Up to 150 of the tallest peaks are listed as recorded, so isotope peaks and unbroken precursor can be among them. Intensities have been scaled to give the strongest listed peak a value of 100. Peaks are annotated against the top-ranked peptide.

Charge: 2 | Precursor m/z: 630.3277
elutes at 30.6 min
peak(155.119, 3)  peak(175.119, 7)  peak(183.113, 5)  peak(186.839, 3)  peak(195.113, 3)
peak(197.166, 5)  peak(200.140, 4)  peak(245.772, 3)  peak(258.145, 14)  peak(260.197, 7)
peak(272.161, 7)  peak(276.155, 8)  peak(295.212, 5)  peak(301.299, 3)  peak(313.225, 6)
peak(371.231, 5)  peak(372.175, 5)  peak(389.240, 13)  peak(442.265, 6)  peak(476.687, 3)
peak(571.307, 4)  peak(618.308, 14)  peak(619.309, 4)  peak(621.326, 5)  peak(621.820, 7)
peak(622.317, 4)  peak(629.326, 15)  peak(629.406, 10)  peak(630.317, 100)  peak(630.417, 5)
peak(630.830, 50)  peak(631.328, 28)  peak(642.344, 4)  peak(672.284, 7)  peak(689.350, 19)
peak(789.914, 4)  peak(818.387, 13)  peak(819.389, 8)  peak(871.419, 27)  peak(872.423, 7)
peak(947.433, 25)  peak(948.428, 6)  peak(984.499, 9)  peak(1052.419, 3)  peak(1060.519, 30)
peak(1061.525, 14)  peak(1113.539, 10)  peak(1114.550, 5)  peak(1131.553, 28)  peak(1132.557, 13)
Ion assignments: b2-NH3 183.11, b2 200.14, y2-H2O 258.15, y2 276.16, b3-H2O 295.21, b3 313.23, y3-H2O 371.23, internal-LEE 372.18, y3 389.24, b4 442.27, b5 571.31, y6 618.31, y6 13C 619.31, parent-H2O 2+ 621.33, parent-NH3 2+ 621.82, parent-NH3 2+ 13C 622.32, b6 642.34, y7 689.35, y8 818.39, y8 13C 819.39, b9 871.42, b9 13C 872.42, y9 947.43, y9 13C 948.43, b10 984.50, y10 1060.52, y10 13C 1061.53, b11 1113.54, b11 13C 1114.55, y11 1131.55, y11 13C 1132.56
Proposed sequence: KALEEAGGDIEK
Probability: 99%
Elemental formula: C53H90N14O21
Calculated mass: 1258.6405 Da
Bonds covered: 9 of 11
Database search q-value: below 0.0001
Species: Aquifex aeolicus
Neutral mass: 1258.641 Da

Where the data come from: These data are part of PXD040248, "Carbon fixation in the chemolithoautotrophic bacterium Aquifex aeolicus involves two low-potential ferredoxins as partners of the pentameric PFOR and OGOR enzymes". Sample from Aquifex aeolicus. Sample conditions: strain: VF5; material: cells; medium: SME mineral medium with thiosulfate under H2/CO2; time: late exponential phase; extract: total protein extract (5% SDS), S-Trap digestion. Digestion protease: trypsin. Fragment spectra were generated by HCD and measured on Q Exactive.